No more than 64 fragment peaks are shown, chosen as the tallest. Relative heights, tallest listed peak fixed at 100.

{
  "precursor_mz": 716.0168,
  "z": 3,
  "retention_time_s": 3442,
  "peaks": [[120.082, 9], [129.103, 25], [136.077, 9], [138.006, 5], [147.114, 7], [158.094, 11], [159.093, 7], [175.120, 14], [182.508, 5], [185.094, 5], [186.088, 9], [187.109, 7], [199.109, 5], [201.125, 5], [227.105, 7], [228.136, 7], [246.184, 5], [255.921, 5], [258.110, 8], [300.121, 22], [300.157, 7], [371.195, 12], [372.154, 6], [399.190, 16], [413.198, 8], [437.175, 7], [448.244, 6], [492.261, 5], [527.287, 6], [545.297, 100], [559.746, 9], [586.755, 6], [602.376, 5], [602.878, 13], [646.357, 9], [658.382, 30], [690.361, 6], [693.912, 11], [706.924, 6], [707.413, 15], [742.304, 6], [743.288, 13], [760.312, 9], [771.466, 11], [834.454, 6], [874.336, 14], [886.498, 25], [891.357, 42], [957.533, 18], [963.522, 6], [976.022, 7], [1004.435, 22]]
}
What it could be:
- QFHMTDMLNAADIIPSDVK - 99%
Modified residues: none
Error: +2.4 ppm
Explained intensity: 75%
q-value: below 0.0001
Protein: Ribonuclease Oy (LOC113497283, A0A7E5VW61)
Position in protein: 161-179
Species: Trichoplusia ni
Order not fixed by the main ion series: Q1-H3, M4-D6, S16-D17
Peak annotations:
120.082 immonium F
129.103 y1-H2O
147.114 y1
158.094 NA-CO internal
185.094 PS internal
186.088 NA internal
228.136 LN internal
246.184 y2
258.110 AAD internal
300.121 PSD internal
300.157 ADI internal
371.195 AADI internal
372.154 b6-NH3++
399.190 PSDV internal
413.198 b3
437.175 b7-H2O++
448.244 y4
527.287 y5-H2O
545.297 y5
559.746 b9++
586.755 b10-NH3++
658.382 y6
742.304 b6-H2O
743.288 b6-NH3
760.312 b6
771.466 y7
874.336 b7-NH3
886.498 y8
891.357 b7
957.533 y9
1004.435 b8

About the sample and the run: In terms of species, the sample is from Trichoplusia ni. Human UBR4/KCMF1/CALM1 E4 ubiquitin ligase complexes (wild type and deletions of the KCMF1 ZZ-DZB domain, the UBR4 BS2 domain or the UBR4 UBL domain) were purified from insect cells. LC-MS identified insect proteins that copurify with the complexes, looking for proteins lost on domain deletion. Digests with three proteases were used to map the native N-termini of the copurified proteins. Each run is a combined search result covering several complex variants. Experimental condition: strain: High Five cells; material: purified recombinant human UBR4/KCMF1/CALM1 complex with copurified insect proteins; extract: HisTrap affinity and size-exclusion purification. Proteolysis was carried out with trypsin. The fragmentation method was HCD, and the measurements were made on Orbitrap Exploris 480.